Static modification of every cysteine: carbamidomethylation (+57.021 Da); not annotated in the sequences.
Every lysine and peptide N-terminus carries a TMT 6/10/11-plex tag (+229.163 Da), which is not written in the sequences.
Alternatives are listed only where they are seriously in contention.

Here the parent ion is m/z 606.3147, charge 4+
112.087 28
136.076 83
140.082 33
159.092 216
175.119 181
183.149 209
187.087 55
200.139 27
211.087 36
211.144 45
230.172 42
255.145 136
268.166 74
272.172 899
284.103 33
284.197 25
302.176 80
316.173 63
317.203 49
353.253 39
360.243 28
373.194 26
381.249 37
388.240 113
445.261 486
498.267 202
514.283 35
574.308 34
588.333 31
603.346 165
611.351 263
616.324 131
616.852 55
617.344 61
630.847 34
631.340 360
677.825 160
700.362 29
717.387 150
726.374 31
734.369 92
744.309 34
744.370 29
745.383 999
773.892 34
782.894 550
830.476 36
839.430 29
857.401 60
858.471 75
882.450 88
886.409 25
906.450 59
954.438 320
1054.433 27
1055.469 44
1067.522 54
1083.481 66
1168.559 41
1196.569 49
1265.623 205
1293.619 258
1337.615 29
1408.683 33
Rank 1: unidentified
Measured neutral mass: 2421.230 Da

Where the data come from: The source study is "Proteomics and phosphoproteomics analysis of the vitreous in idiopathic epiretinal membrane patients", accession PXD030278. The sample was taken from Homo sapiens. Experimental condition: material: vitreous humor. Proteins were cut into peptides with trypsin. MS/MS on Orbitrap Exploris 480, fragmentation by HCD.